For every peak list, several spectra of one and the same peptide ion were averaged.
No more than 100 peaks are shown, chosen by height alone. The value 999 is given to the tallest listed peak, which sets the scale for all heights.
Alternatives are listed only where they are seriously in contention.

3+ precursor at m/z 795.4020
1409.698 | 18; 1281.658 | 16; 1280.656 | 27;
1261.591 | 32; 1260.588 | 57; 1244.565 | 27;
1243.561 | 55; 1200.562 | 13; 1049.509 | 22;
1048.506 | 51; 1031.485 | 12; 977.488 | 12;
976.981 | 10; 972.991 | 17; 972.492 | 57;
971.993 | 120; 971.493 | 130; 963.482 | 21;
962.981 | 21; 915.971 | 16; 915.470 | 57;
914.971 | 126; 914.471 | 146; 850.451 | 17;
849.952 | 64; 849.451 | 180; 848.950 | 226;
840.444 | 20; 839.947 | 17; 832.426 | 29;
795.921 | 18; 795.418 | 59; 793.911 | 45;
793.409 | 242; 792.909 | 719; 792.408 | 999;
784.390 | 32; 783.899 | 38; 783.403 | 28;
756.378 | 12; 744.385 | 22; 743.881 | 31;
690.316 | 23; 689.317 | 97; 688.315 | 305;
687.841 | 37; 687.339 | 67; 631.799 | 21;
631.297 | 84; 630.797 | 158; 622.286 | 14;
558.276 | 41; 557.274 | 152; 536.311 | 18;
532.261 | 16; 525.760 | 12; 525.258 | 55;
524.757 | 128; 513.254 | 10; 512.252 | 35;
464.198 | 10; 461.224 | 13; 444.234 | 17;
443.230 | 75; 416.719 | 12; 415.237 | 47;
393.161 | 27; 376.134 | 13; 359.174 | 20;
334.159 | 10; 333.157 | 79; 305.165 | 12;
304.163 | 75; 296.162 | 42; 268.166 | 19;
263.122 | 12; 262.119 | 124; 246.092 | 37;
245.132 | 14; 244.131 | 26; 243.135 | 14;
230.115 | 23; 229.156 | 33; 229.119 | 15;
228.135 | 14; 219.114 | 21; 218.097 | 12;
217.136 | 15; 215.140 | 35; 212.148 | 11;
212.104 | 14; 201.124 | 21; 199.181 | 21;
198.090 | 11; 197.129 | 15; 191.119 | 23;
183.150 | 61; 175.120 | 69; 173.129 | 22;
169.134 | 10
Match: Q(pyro)LAFNMLPLLPDSEGSVREER (99%)
PTMs: cyclisation to pyroglutamate on Q1
Theoretical neutral mass: 2383.1842 Da
Backbone bonds with an ion: 12 of 20
Source protein: USG-1 protein (usg, P08390)
Protein's organism: Escherichia coli
Peak assignments:
| m/z | ion |
|---|---|
| 175.120 | y1 |
| 191.119 | internal AF-CO |
| 197.129 | a2 |
| 217.136 | internal ML-CO |
| 218.097 | internal NM-CO |
| 219.114 | internal AF |
| 244.131 | internal GSV |
| 245.132 | internal ML |
| 246.092 | internal NM |
| 262.119 | internal FN |
| 263.122 | internal FN iso1 |
| 268.166 | a3 |
| 296.162 | b3 |
| 304.163 | y2 |
| 305.165 | y2 iso1 |
| 333.157 | internal AFN |
| 334.159 | internal AFN iso1 |
| 359.174 | internal NML |
| 393.161 | internal FNM |
| 415.237 | a4 |
| 416.719 | y7^2+ |
| 443.230 | b4 |
| 444.234 | b4 iso1 |
| 464.198 | internal AFNM |
| 524.757 | y9^2+ |
| 525.258 | y9^2+ iso1 |
| 525.760 | y9^2+ iso2 |
| 536.311 | internal PLLPD |
| 557.274 | b5 |
| 558.276 | b5 iso1 |
| 622.286 | y11-NH3^2+ |
| 630.797 | y11^2+ |
| 631.297 | y11^2+ iso1 |
| 631.799 | y11^2+ iso2 |
| 687.339 | y12^2+ |
| 687.841 | y12^2+ iso1 |
| 688.315 | b6 |
| 689.317 | b6 iso1 |
| 690.316 | b6 iso2 |
| 743.881 | y13^2+ |
| 744.385 | y13^2+ iso1 |
| 783.899 | y14-NH3^2+ |
| 784.390 | y14-NH3^2+ iso1 |
| 792.408 | y14^2+ |
| 792.909 | y14^2+ iso1 |
| 793.409 | y14^2+ iso2 |
| 793.911 | y14^2+ iso3 |
| 832.426 | y7 |
| 839.947 | y15-H2O^2+ |
| 840.444 | y15-NH3^2+ |
| 848.950 | y15^2+ |
| 849.451 | y15^2+ iso1 |
| 849.952 | y15^2+ iso2 |
| 850.451 | y15^2+ iso3 |
| 914.471 | y16^2+ |
| 914.971 | y16^2+ iso1 |
| 915.470 | y16^2+ iso2 |
| 915.971 | y16^2+ iso3 |
| 962.981 | y17-NH3^2+ |
| 963.482 | y17-NH3^2+ iso1 |
| 971.493 | y17^2+ |
| 971.993 | y17^2+ iso1 |
| 972.492 | y17^2+ iso2 |
| 972.991 | y17^2+ iso3 |
| 1031.485 | y9-NH3 |
| 1048.506 | y9 |
| 1049.509 | y9 iso1 |
| 1243.561 | y11-NH3 |
| 1244.565 | y11-NH3 iso1 |
| 1260.588 | y11 |
| 1261.591 | y11 iso1 |

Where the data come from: Sample species: Escherichia coli. These are HCD spectra.